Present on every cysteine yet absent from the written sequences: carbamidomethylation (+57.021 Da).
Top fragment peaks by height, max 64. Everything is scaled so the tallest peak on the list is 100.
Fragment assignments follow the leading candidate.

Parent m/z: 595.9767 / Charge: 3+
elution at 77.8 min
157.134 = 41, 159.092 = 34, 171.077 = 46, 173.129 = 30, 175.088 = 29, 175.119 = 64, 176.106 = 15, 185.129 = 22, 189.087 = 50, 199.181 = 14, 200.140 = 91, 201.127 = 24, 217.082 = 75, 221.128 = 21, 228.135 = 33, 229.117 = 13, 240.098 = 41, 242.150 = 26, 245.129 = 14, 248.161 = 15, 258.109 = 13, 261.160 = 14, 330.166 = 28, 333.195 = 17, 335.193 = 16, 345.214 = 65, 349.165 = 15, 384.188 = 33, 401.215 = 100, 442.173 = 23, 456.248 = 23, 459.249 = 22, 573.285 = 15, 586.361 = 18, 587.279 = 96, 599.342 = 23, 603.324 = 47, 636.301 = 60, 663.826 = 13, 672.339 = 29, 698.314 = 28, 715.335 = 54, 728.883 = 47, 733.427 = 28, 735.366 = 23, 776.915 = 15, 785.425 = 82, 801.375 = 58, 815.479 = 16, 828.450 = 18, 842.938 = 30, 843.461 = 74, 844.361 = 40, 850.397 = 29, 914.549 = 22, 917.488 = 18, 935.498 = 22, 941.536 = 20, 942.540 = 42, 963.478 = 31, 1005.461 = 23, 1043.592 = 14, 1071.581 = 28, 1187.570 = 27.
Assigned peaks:
175.119 → y1
189.087 → a2
217.082 → b2
229.117 → int DL
240.098 → int EQ-H2O
245.129 → int PF
258.109 → int EQ
330.166 → b3
349.165 → y6-H2O++
384.188 → y3-NH3
401.215 → y3
587.279 → y5
663.826 → y11-NH3++
672.339 → y11++
698.314 → y6-NH3
715.335 → y6
728.883 → y12++
776.915 → y13-NH3++
785.425 → y13++
842.938 → y14++
914.549 → a8
942.540 → b8
1043.592 → a9
1071.581 → b9
1187.570 → y10
Candidate peptides:
#1 TDLIRPFVEQGEPER (prob. 0.99)
Modified residues: none
Elemental formula: C78H124N22O26
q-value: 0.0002
Source protein: Nucleoporin Nup133/Nup155-like N-terminal domain-containing protein (A0A8R2R3M0)
Organism: Bombyx mori
Measured neutral mass: 1784.908 Da

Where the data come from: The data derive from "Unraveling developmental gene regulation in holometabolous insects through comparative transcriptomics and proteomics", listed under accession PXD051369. The sample was obtained from Bombyx mori. Sample details: material: whole animal; time: egg, freshly laid (white); stage: egg. Digestion of the proteins employed trypsin. Instrument = Orbitrap Exploris 480; fragmentation = HCD.